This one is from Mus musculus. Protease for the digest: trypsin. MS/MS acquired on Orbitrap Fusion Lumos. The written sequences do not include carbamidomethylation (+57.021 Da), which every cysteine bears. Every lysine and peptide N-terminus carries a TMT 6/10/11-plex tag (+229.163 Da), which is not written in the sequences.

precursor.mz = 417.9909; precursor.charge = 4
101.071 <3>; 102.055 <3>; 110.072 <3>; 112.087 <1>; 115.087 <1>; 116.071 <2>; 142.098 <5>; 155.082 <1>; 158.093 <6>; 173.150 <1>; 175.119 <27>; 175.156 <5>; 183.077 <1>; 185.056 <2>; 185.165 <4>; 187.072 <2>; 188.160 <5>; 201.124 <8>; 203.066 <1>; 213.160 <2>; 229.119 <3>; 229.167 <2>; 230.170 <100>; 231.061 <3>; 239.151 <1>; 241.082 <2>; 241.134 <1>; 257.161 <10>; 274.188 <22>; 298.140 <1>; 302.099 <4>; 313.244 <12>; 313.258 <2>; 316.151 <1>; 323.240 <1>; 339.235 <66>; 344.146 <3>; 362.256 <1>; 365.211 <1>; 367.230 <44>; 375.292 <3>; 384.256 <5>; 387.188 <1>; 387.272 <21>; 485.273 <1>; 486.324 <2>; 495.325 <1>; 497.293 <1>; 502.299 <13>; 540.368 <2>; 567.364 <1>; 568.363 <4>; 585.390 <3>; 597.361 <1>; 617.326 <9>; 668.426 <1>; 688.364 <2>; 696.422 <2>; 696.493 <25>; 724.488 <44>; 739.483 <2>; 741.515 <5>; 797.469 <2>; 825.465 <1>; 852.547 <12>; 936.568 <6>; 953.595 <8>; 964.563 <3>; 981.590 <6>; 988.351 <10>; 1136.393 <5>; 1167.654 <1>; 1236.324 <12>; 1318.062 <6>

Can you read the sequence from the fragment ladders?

The precursor at m/z 417.9909 with charge 4+ has a neutral mass of 1667.934 Da.

y-ion series, C-terminus onward, starting at 19.018 (water plus a proton):
y1 175.119: +156.101 = R
y2 274.188: +99.069 = V
y3 387.272: +113.084 = L/I
y4 502.299: +115.027 = D
y5 617.326: +115.027 = D
y6 688.364: +71.038 = A
Remainder from the last y ion to MH+: 980.58 = residues not identified by this step

Take a proton (1.007) as the start and read the b series from the N-terminus:
b1 367.230: +366.223 = H with the terminal +229.16
b2 724.488: +357.258 = K(+229.16)
b3 852.547: +128.059 = Q
b4 981.590: +129.043 = E
b(n) 1167.654: +186.064 = a mass that would fit W, or A + D, or E + G

The matching sequence is HKQEADDIVR, which has a calculated mass of 1667.936 Da. The masses do not tell L from I, so that choice is not read from the ladders.

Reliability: 0.99
Fragment assignments:
101.071,immonium Q
102.055,immonium E
110.072,immonium H
112.087,immonium R-NH3
158.093,y1-NH3
175.119,y1
185.165,internal-IV-CO
187.072,internal-AD
201.124,internal-DI-CO
203.066,internal-DD-CO
213.160,internal-IV
229.119,internal-DI
230.170,intact tag
231.061,internal-DD
257.161,y2-NH3
274.188,y2
302.099,internal-ADD
339.235,a1
344.146,internal-DDI
367.230,b1
387.272,y3
485.273,y4-NH3
486.324,internal-KQ
502.299,y4
617.326,y5
688.364,y6
696.493,a2
724.488,b2
852.547,b3
953.595,a4
964.563,b4-NH3
981.590,b4
1167.654,b6